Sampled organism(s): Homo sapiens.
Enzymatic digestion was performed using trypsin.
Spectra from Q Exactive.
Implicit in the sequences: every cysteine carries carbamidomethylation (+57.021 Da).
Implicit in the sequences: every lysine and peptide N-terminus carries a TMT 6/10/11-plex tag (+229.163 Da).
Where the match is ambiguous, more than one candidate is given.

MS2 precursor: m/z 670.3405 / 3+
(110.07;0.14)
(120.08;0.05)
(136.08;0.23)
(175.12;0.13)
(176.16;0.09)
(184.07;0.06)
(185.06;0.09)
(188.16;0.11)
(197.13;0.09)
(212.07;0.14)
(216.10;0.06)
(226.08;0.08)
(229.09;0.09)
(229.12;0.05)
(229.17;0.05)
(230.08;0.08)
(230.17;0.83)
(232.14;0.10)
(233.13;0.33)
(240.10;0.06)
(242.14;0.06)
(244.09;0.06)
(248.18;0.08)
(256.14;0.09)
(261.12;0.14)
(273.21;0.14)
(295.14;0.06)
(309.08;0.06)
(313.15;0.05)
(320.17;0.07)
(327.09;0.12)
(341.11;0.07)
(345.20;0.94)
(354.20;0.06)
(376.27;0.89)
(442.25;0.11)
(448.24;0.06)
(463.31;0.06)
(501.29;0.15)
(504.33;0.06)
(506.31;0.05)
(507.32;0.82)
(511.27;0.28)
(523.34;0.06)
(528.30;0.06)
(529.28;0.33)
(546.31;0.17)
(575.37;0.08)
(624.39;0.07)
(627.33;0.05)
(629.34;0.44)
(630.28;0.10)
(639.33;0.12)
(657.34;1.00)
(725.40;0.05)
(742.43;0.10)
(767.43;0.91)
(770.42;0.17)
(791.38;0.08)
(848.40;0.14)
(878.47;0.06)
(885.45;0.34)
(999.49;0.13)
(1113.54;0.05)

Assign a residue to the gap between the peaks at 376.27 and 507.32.
The gap comes to 131.05. The residue that fits is methionine (M), residue mass 131.04.

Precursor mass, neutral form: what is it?
First m/z − 1.00728, then × 3: 2008.000 Da.

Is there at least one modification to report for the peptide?
No, there is none to report.

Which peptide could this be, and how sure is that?
DPSQIDNNEPYMK (99%)

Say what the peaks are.
136.08  imm. Y
216.10  int SQ
226.08  int NE-H2O
229.09  int NN
229.12  int ID
230.08  int DN
230.17  whole tag
233.13  int PY-CO
244.09  int NE
261.12  int PY
295.14  int PSQ-H2O
313.15  int PSQ
345.20  b1
376.27  y1
442.25  b2
501.29  a3
507.32  y2
511.27  b3-H2O
529.28  b3
629.34  a4
639.33  b4-H2O
657.34  b4
742.43  a5
767.43  y4
770.42  b5
878.47  y5-H2O
885.45  b6
999.49  b7
1113.54  b8

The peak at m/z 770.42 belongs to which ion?
m/z 770.42 represents b5, namely the first 5 residues (DPSQI), charge 1+.

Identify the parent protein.
Eukaryotic translation initiation factor 3 subunit I (EIF3I, Q13347), residues 129 to 141.

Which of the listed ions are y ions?
y1, y2 and y4.

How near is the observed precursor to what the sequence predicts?
Calculated m/z: 670.3399; error: +1.0 ppm.